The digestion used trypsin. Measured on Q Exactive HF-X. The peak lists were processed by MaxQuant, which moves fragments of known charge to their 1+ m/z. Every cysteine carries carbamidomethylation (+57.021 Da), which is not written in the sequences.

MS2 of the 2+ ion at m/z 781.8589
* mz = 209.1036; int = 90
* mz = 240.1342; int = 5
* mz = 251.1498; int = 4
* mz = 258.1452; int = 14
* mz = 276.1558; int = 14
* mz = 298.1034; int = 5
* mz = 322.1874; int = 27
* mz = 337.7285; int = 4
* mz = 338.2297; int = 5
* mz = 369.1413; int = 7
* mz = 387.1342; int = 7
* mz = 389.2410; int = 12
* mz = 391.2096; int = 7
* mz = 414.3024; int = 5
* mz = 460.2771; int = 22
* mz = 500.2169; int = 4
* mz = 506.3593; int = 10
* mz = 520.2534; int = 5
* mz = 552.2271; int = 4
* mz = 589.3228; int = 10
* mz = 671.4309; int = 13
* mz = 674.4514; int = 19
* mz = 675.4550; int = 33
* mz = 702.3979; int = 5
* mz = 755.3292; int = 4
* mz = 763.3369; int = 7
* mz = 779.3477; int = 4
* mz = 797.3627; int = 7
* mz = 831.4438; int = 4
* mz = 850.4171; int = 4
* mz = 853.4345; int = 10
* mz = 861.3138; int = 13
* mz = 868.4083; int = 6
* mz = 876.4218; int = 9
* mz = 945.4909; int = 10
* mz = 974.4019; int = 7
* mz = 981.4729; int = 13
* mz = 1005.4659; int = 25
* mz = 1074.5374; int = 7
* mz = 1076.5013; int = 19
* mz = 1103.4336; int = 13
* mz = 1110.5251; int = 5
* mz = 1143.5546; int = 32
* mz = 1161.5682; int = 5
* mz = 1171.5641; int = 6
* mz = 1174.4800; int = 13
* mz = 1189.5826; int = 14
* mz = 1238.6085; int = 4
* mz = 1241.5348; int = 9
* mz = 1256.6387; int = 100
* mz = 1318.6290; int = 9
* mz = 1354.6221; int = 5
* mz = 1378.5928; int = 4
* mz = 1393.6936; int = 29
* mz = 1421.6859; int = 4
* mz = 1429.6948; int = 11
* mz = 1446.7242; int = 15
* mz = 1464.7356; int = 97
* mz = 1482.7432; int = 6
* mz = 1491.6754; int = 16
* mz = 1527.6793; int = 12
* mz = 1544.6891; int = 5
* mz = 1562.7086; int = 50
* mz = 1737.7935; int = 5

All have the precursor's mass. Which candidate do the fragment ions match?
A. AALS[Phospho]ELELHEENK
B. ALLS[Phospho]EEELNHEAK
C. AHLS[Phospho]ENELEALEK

Chosen: C (AHLS[Phospho]ENELEALEK). b and y ions matched in the spectrum: 1 for A, 2 for B and 18 for C.

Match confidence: 99%
Annotated peaks: b2 209.10; HL internal 251.15; y2-H2O 258.15; y2 276.16; b3 322.19; y3 389.24; b4-H3PO4 391.21; y4 460.28; b5-H3PO4 520.25; b9 2+ 552.23; y5 589.32; y6 702.40; b7-H3PO4 763.34; y7 831.44; b7 861.31; b8-H3PO4 876.42; y8 945.49; b8 974.40; b9-H3PO4 1005.47; y9 1074.54; b10-H3PO4 1076.50; b9 1103.43; y10-H3PO4 1143.55; b10 1174.48; b11-H3PO4 1189.58; y10 1241.53; y11-H3PO4 1256.64; b12-H3PO4 1318.63; y11 1354.62; y12-H3PO4 1393.69; y12 1491.68; p 1562.71